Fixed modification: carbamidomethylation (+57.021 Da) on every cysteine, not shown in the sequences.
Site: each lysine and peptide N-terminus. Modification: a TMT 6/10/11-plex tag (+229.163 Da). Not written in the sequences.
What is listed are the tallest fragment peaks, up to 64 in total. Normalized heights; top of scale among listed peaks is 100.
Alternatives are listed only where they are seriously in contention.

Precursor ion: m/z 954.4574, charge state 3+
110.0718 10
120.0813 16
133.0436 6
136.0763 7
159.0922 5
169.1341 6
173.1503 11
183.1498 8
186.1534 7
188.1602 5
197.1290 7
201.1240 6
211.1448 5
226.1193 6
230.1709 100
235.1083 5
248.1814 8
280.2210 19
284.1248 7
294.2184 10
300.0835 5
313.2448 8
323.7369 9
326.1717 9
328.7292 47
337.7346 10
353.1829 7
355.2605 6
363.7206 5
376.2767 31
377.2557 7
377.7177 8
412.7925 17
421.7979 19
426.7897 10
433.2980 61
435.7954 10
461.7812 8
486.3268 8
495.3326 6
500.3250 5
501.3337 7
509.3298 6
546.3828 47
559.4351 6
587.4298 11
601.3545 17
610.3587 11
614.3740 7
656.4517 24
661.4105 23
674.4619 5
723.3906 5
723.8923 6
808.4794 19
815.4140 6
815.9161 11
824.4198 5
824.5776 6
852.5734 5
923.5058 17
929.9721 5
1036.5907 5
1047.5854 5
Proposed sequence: KS[+79.9663]PVFSDEDS[+79.9663]DLDFDIGK - secure
Precursor error: +2.6 ppm
Backbone bonds with an ion: 9 of 17
From protein: U3 small nucleolar ribonucleoprotein protein MPP10 (Mphosph10, Q810V0)
Protein's organism: Mus musculus
Observed mass: 2860.350 Da
Order taken from the database: P3-D11
Ions assigned: 376.2767 y1 +K | 433.2980 y2 +G | 546.3828 y3 +I | 661.4105 y4 +D | 808.4794 y5 +F | 923.5058 y6 +D | 1036.5907 y7 +L | 587.4298 b1 +K | 294.2184 b1²⁺ | 377.7177 b2²⁺ +S[+79.9663] | 656.4517 b2-H3PO4 | 328.7292 b2-H3PO4²⁺ | 377.2557 b3-H3PO4²⁺ | 852.5734 b4-H3PO4 | 426.7897 b4-H3PO4²⁺ | 500.3250 b5-H3PO4²⁺ | 601.3545 b7-H3PO4²⁺ | 723.3906 b9-H3PO4²⁺ | 559.4351 a1 | 169.1341 internal PV-CO | 197.1290 internal PV | 235.1083 internal FS | 120.0813 Imm-F | 230.1709 intact tag | 723.8923 b9-H3PO4²⁺ isotope

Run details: Sample: Mus musculus. Sample details: strain: C57BL/6J; material: pancreatic islets.